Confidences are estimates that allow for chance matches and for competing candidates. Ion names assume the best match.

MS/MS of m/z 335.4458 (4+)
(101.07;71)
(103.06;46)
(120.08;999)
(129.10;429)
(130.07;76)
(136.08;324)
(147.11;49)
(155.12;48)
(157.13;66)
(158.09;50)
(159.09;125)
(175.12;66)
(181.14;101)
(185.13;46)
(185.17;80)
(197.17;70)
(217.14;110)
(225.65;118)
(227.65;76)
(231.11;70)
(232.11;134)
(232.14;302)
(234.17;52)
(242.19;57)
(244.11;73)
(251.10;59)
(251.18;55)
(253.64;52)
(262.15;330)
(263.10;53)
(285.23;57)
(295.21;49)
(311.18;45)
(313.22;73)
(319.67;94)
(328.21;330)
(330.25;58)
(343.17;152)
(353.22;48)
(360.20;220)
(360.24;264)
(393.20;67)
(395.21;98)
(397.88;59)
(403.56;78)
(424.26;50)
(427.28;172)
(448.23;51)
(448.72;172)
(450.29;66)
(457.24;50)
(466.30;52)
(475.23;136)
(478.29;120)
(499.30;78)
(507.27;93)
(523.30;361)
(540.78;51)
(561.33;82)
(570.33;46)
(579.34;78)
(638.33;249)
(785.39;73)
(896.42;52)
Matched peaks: 101.07 = imm Q | 120.08 = imm F | 129.10 = y1-18 | 136.08 = imm Y | 147.11 = y1 | 157.13 = int LA-28 | 185.13 = int LA | 242.19 = b2 | 253.64 = y4-17^2 | 262.15 = y4^2 | 263.10 = int FD | 313.22 = int KLA | 319.67 = y5^2 | 360.24 = y3 | 393.20 = y6^2 | 448.23 = y7-18^2 | 448.72 = y7-17^2 | 523.30 = y4 | 540.78 = y9-17^2 | 638.33 = y5 | 785.39 = y6 | 896.42 = y7-17
Top candidate: LKLAQFDYGRK
P(correct): 0.98
Also possible: -
Mods: none; Chemical formula: C62H99N17O16; Error: +6.4 ppm; Share of listed intensity explained: 50%; Measured neutral mass: 1337.754 Da; Stretches of unproven order: L1-K2, L3-Q5, G9-R10

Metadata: The sample originates from Homo sapiens. Recorded for this sample: extract: whole proteome; method: triplex SILAC (light/medium/heavy), basic reversed-phase fractionation, Q Exactive; silac mix: light DMSO, medium lenalidomide 1 uM, heavy lenalidomide 10 uM; fraction: 15. The digestion used trypsin. Fragmented by HCD.